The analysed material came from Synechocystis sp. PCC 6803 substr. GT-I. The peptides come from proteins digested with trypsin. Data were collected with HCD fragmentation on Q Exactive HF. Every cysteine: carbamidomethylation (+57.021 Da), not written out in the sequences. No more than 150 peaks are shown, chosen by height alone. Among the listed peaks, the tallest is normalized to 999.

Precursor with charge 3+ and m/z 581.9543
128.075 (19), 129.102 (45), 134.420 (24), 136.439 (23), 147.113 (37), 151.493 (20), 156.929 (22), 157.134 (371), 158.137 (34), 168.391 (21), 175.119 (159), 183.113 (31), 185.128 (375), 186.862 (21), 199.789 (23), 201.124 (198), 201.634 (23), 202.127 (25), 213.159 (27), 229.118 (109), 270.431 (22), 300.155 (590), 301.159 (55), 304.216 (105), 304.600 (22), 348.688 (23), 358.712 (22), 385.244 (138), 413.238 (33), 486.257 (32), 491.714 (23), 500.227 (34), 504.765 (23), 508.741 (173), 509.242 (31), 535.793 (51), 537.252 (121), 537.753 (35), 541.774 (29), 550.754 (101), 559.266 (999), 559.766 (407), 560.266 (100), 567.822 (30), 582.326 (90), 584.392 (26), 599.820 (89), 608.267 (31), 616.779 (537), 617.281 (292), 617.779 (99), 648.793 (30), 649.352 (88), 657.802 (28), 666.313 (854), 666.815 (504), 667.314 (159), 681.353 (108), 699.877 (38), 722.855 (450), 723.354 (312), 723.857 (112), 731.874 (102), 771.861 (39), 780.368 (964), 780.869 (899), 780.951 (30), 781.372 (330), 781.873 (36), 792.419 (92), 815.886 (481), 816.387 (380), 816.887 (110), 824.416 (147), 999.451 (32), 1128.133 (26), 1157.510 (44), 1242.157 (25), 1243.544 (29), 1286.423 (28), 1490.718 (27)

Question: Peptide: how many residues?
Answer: The peptide is 15 residues long.

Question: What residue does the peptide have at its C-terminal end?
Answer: Arginine [R].

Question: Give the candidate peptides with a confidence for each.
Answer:
1) LADIVDTPQESERDR: 0.99

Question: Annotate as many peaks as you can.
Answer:
157.134	a2
158.137	a2 M+1
175.119	y1
185.128	b2
201.124	int DI-CO
202.127	int DI-CO M+1
213.159	int IV
229.118	int DI
300.155	b3
301.159	b3 M+1
385.244	a4
413.238	b4
500.227	y8-NH3²⁺
508.741	y8²⁺
509.242	y8²⁺ M+1
550.754	y9-NH3²⁺
559.266	y9²⁺
559.766	y9²⁺ M+1
560.266	y9²⁺ M+2
608.267	y10-NH3²⁺
616.779	y10²⁺
617.281	y10²⁺ M+1
617.779	y10²⁺ M+2
657.802	y11-NH3²⁺
666.313	y11²⁺
666.815	y11²⁺ M+1
667.314	y11²⁺ M+2
722.855	y12²⁺
723.354	y12²⁺ M+1
723.857	y12²⁺ M+2
771.861	y13-NH3²⁺
780.368	y13²⁺
780.869	y13²⁺ M+1
781.372	y13²⁺ M+2
781.873	y13²⁺ M+3
815.886	y14²⁺
816.387	y14²⁺ M+1
816.887	y14²⁺ M+2
999.451	y8-NH3

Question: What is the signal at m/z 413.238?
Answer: m/z 413.238, ion b4, the first 4 residues (LADI), charge 1+.

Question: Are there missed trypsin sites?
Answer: 1, C-terminal to R13.

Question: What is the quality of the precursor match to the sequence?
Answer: The m/z calculates to 581.9551, so the error is -1.4 ppm.